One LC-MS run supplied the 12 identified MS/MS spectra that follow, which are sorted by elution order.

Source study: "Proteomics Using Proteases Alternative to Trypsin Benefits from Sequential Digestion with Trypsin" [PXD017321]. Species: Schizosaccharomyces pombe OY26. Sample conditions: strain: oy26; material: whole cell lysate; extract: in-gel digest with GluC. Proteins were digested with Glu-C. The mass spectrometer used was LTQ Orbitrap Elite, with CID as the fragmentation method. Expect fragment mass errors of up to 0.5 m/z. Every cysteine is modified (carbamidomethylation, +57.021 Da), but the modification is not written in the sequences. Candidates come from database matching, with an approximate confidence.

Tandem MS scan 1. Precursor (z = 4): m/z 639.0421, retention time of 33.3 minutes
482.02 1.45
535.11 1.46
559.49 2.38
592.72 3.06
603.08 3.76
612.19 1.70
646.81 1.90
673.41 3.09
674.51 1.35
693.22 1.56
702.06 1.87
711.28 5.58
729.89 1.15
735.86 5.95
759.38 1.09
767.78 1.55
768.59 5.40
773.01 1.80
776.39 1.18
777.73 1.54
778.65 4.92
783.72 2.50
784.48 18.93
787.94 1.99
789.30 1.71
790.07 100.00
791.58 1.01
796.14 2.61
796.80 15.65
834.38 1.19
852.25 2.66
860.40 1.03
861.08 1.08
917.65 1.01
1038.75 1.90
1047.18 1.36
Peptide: SVYKNQNQGNESSGDNSAPEGDKK
How sure: 90%
Other possibilities: none in contention
Modified residues: none
Chemical formula: C102H161N33O44
Taxon: Schizosaccharomyces pombe
Measured neutral mass: 2552.139 Da
Peak assignments: 603.08 is y12^2+ | 673.41 is y6 | 674.51 is y6 13C | 711.28 is y14^2+ | 790.07 is y22^3+ | 796.80 is y16^2+

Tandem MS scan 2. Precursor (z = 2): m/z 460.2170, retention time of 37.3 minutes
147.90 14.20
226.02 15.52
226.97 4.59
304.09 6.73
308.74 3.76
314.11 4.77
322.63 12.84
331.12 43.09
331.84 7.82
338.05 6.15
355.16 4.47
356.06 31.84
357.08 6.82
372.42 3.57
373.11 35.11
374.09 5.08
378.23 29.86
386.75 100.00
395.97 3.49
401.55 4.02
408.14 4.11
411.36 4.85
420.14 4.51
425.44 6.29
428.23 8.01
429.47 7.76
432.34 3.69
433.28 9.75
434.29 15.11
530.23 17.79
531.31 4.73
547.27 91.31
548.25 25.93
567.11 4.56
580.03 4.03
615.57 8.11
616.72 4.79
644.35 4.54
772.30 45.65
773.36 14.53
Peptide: FRENPQE
How sure: 98%
Other possibilities: none in contention
Modified residues: none
Chemical formula: C39H58N12O14
Taxon: Schizosaccharomyces pombe
Measured neutral mass: 918.419 Da
Peak assignments: 147.90 is y1 | 304.09 is b2 | 322.63 is b5^2+ | 355.16 is y3-18 | 356.06 is y3-17 | 357.08 is y3-17 13C | 373.11 is y3 | 374.09 is y3 13C | 386.75 is y6^2+ or b6^2+ | 433.28 is b3 | 530.23 is b4-17 | 531.31 is b4-17 13C | 547.27 is b4 | 548.25 is b4 13C | 644.35 is b5 | 772.30 is y6 | 773.36 is y6 13C

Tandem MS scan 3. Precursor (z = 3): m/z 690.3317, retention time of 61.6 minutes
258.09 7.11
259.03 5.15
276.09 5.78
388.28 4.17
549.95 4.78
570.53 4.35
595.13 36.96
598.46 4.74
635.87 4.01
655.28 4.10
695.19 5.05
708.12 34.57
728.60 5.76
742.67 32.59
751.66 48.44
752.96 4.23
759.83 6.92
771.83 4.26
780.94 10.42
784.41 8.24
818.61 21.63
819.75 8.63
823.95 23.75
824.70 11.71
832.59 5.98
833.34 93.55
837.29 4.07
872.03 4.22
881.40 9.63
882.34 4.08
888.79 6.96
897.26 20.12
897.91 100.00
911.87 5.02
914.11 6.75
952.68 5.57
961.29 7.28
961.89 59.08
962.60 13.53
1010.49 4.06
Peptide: IYKPISGRASDPESYEQE
How sure: 90%
Other possibilities: none in contention
Modified residues: none
Chemical formula: C90H137N23O33
Taxon: Schizosaccharomyces pombe
Measured neutral mass: 2067.973 Da
Peak assignments: 258.09 is y2-18 | 276.09 is y2 | 595.13 is b11^2+ | 655.28 is y5 | 708.12 is b13^2+ | 742.67 is b14-18^2+ | 751.66 is b14^2+ | 784.41 is y6 | 823.95 is b15-18^2+ or y15-18^2+ | 833.34 is b15^2+ or y15^2+ | 881.40 is y7 | 882.34 is y7 13C | 897.26 is y16^2+ | 897.91 is b16^2+ | 952.68 is b17-18^2+ | 961.89 is b17^2+

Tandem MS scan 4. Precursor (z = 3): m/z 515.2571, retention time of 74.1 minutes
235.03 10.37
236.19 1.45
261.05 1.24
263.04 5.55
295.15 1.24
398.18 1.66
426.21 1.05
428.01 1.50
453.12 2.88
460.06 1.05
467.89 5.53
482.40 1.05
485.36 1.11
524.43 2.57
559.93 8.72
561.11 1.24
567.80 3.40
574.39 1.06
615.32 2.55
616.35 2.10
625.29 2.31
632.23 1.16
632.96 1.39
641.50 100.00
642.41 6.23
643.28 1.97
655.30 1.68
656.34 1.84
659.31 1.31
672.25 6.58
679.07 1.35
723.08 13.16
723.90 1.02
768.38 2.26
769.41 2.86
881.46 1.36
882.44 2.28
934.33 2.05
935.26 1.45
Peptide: VYYALPNKHYFE
How sure: 99%
Other possibilities: none in contention
Modified residues: none
Chemical formula: C76H102N16O19
Taxon: Schizosaccharomyces pombe
Measured neutral mass: 1542.749 Da
Peak assignments: 235.03 is a2 | 263.04 is b2 | 467.89 is y7^2+ | 524.43 is y8^2+ | 559.93 is y9^2+ | 625.29 is b10^2+ | 641.50 is y10^2+ | 723.08 is y11^2+ or y5 | 934.33 is y7 | 935.26 is y7 13C

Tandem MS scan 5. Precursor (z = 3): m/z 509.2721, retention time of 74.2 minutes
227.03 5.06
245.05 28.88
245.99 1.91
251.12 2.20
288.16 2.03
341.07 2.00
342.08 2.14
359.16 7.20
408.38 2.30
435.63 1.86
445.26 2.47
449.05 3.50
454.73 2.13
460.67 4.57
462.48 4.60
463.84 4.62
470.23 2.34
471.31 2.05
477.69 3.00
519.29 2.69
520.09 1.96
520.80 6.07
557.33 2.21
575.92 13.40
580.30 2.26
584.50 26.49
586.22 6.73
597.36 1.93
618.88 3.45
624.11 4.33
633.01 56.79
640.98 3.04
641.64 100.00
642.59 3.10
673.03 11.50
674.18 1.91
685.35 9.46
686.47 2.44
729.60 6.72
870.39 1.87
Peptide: HLGYDVKLIQNPE
How sure: 99%
Other possibilities: none in contention
Modified residues: none
Chemical formula: C69H108N18O21
Taxon: Schizosaccharomyces pombe
Measured neutral mass: 1524.794 Da
Peak assignments: 245.05 is y2 | 251.12 is b2 | 342.08 is y3-17 | 359.16 is y3 | 463.84 is b8^2+ | 584.50 is b10^2+ | 586.22 is b5 | 641.64 is b11^2+ | 685.35 is b6 | 686.47 is b6 13C

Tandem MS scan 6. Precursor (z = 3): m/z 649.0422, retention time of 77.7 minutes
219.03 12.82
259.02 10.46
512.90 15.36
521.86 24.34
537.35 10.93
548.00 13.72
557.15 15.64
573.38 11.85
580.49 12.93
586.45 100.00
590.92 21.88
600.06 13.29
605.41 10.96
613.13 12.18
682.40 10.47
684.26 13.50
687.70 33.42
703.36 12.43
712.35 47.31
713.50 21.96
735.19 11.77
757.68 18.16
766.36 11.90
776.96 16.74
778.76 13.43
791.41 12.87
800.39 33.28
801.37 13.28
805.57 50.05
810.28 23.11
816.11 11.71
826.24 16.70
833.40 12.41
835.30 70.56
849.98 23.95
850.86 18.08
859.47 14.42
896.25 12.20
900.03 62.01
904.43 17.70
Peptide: FVVQRAVKLAIKDSIEE
How sure: 99%
Other possibilities: none in contention
Modified residues: none
Chemical formula: C88H149N23O26
Taxon: Schizosaccharomyces pombe
Measured neutral mass: 1944.105 Da
Peak assignments: 259.02 is y2-18 | 548.00 is b10-18^2+ | 557.15 is b10^2+ or b15^3+ | 573.38 is y10^2+ | 703.36 is y6-17 | 735.19 is b13^2+ | 778.76 is b14^2+ | 800.39 is b7 or y14^2+ | 826.24 is b15-18^2+ | 833.40 is y7 | 835.30 is b15^2+ | 849.98 is y15^2+ | 904.43 is y8

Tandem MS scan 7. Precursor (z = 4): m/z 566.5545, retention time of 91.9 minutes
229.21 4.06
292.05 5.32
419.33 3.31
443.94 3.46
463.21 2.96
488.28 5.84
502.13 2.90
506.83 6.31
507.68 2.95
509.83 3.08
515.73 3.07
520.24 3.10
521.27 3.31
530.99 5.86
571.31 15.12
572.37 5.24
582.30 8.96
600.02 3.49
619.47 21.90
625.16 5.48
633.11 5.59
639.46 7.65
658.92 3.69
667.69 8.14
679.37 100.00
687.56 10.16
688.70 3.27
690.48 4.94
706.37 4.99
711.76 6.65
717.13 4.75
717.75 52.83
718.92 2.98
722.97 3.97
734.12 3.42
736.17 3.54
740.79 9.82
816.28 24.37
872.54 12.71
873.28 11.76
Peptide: LDYQIGEDFKEKLIPRAVE
How sure: 99%
Other possibilities: none in contention
Modified residues: none
Chemical formula: C103H163N25O32
Taxon: Schizosaccharomyces pombe
Measured neutral mass: 2262.189 Da
Peak assignments: 520.24 is b4 | 571.31 is y5 | 572.37 is y5 13C | 582.30 is y15^3+ | 679.37 is y17^3+ | 690.48 is b6 | 717.75 is y18^3+ | 722.97 is y12^2+ | 734.12 is b12^2+ | 816.28 is y14^2+ | 872.54 is y15^2+

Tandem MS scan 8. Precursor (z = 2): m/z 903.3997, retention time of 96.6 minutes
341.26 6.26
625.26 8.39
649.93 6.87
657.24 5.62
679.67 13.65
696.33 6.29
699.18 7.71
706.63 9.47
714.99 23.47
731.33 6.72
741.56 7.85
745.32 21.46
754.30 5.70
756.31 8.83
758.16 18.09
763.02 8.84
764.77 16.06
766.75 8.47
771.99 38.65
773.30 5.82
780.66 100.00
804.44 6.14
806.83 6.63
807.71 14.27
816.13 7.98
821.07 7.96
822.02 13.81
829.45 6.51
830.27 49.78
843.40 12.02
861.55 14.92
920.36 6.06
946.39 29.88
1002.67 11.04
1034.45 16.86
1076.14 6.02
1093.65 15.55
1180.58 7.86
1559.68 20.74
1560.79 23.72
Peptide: AMMEDLLDDPDKNAVE
How sure: 90%
Other possibilities: none in contention
Modified residues: none
Chemical formula: C74H120N18O30S2
Taxon: Schizosaccharomyces pombe
Measured neutral mass: 1804.785 Da
Peak assignments: 657.24 is y6-18 | 754.30 is y7-18 | 780.66 is b14^2+ | 804.44 is b7 | 830.27 is b15^2+ | 1002.67 is y9 | 1034.45 is b9 | 1559.68 is b14 | 1560.79 is b14 13C

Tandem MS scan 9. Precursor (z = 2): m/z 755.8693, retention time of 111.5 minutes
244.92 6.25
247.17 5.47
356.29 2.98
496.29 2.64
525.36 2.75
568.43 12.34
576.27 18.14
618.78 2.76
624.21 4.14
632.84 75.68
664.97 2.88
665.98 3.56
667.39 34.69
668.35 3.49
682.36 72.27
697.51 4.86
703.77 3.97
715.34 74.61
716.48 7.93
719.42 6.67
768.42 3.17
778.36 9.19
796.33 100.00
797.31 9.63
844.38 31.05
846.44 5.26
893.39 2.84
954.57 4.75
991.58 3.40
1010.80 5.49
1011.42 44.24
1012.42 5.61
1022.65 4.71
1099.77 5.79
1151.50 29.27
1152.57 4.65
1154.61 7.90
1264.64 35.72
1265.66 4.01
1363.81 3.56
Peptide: [Acetyl]-SVKYFEPEEIVE
How sure: 99%
Other possibilities: none in contention
Modified residues: acetylation on the N-terminus
Chemical formula: C70H103N13O24
Taxon: Schizosaccharomyces pombe
Measured neutral mass: 1509.724 Da
Peak assignments: 247.17 is y2 | 576.27 is b9^2+ | 632.84 is b10^2+ or y10-18^2+ | 667.39 is b5 | 668.35 is b5 13C | 682.36 is b11^2+ or y11-18^2+ | 697.51 is y6-18 | 715.34 is y6 | 716.48 is y6 13C | 768.42 is a6 | 778.36 is b6-18 | 796.33 is b6 | 797.31 is b6 13C | 844.38 is y7 | 893.39 is b7 | 991.58 is y8 | 1022.65 is b8 | 1151.50 is b9 | 1152.57 is b9 13C | 1154.61 is y9 | 1264.64 is b10

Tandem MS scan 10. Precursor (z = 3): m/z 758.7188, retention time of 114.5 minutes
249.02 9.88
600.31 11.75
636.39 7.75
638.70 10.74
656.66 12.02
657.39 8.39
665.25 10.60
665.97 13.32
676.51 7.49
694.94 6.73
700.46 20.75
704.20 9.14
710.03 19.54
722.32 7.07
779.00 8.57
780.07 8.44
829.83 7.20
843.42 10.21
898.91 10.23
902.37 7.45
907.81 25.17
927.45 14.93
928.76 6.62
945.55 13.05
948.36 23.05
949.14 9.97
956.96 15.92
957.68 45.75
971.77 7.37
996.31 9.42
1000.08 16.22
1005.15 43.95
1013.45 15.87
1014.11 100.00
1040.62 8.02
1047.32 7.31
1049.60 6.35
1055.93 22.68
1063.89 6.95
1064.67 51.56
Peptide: GTVGDQTRQCLLNLQEVLTE
How sure: 90%
Other possibilities: none in contention
Modified residues: only the fixed ones
Chemical formula: C94H160N28O35S
Taxon: Schizosaccharomyces pombe
Measured neutral mass: 2273.135 Da
Peak assignments: 249.02 is y2 | 665.25 is b12^2+ | 722.32 is b13^2+ | 779.00 is b14^2+ | 843.42 is b15^2+ | 898.91 is b16-17^2+ or b16-18^2+ | 907.81 is b16^2+ | 927.45 is y8-18 | 945.55 is y8 | 956.96 is b17^2+ | 1000.08 is y17-18^2+ | 1013.45 is b18^2+ | 1040.62 is y9-18 | 1049.60 is y18-18^2+ | 1063.89 is b19^2+

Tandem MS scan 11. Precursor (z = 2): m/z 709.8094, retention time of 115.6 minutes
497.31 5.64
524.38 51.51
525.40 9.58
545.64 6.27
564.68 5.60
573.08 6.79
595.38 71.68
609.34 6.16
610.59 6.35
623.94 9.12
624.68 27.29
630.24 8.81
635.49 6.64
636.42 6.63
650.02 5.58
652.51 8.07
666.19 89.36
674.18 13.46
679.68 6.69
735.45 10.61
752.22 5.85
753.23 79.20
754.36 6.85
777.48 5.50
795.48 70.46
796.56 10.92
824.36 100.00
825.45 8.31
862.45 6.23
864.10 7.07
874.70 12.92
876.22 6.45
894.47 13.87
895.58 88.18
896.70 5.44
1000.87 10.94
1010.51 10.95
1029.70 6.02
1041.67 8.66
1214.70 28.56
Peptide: VYDFVEAADGFGE
How sure: 99%
Other possibilities: none in contention
Modified residues: none
Chemical formula: C65H87N13O23
Taxon: Schizosaccharomyces pombe
Measured neutral mass: 1417.604 Da
Peak assignments: 497.31 is a4 | 524.38 is y5 | 595.38 is y6 | 624.68 is b5 | 666.19 is y7 | 735.45 is b6-18 | 753.23 is b6 | 754.36 is b6 13C | 777.48 is y8-18 | 795.48 is y8 | 796.56 is y8 13C | 824.36 is b7 | 825.45 is b7 13C | 894.47 is y9 | 895.58 is b8 | 896.70 is b8 13C | 1010.51 is b9 | 1041.67 is y10 | 1214.70 is b11

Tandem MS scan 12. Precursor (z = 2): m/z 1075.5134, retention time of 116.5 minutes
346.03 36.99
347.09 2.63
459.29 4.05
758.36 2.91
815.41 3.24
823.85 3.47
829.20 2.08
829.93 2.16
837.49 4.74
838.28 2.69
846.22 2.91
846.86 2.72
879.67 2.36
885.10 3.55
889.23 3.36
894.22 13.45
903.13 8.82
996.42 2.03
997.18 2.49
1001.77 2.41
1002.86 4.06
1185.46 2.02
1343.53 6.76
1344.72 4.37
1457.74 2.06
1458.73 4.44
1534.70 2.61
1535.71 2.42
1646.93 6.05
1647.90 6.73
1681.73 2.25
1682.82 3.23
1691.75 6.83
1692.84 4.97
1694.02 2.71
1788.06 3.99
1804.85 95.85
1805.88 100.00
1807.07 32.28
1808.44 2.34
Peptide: ASPNVFGTFDHGINSFIPTE
How sure: 90%
Other possibilities: none in contention
Modified residues: none
Chemical formula: C98H140N24O31
Taxon: Schizosaccharomyces pombe
Measured neutral mass: 2149.012 Da
Peak assignments: 346.03 is y3 | 459.29 is y4 | 894.22 is b17-18^2+ or b17-17^2+ | 903.13 is b17^2+ | 996.42 is y18^2+ | 1343.53 is b13 | 1344.72 is b13 13C | 1457.74 is b14 | 1534.70 is y14 | 1535.71 is y14 13C | 1681.73 is y15 | 1691.75 is b16 | 1692.84 is b16 13C | 1804.85 is b17 | 1805.88 is b17 13C